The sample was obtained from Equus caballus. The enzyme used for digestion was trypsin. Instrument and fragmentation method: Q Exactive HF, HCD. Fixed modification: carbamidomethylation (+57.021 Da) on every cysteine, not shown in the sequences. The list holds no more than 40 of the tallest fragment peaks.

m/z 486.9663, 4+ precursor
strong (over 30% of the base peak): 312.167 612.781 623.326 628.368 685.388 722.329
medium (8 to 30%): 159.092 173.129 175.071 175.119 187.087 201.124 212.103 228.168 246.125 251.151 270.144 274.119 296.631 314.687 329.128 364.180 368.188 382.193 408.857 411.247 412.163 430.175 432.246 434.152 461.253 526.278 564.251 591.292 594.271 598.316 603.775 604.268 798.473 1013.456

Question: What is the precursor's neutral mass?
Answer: 1943.836 Da, found by subtracting 1.00728 from the m/z and multiplying the difference by 4.

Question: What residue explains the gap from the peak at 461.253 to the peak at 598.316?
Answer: Here the gap is 137.063, a match for histidine (H) with its residue mass of 137.059.

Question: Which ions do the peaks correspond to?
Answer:
mz,ion
159.092,imm. W
246.125,a(2)
274.119,b(2)
368.188,y(6)++
408.857,y(10)+++
434.152,b(3)
461.253,y(4)
564.251,y(9)++
598.316,y(5)
603.775,y(10)-H2O++
604.268,y(10)-NH3++
612.781,y(10)++
1013.456,y(8)

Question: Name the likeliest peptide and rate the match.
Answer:
- SWCSVTPNYDHHGAWK (almost certain, 99%)